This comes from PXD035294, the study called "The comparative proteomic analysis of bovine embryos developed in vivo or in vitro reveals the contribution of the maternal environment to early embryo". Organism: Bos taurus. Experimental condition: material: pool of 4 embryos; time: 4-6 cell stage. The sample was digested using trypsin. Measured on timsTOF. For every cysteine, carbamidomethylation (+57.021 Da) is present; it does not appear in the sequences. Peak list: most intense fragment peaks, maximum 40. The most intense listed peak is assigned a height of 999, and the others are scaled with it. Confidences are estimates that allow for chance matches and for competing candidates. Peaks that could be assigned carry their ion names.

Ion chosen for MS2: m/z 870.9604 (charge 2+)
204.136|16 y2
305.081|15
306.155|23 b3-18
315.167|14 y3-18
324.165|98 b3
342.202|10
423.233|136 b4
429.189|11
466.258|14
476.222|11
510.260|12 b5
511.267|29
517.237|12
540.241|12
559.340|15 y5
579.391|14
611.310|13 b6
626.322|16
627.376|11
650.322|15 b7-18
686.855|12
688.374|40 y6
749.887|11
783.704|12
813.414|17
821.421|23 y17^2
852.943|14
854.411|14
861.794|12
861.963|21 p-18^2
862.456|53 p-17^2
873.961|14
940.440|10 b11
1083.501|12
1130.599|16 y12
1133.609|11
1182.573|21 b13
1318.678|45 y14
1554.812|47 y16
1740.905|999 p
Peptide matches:
1) VSHVSTGGGASLELLEGK, 0.99
Theoretical neutral mass: 1739.9054 Da; Precursor mass error: +0.5 ppm; Intensity explained: 85%; Precursor neutral mass: 1739.906 Da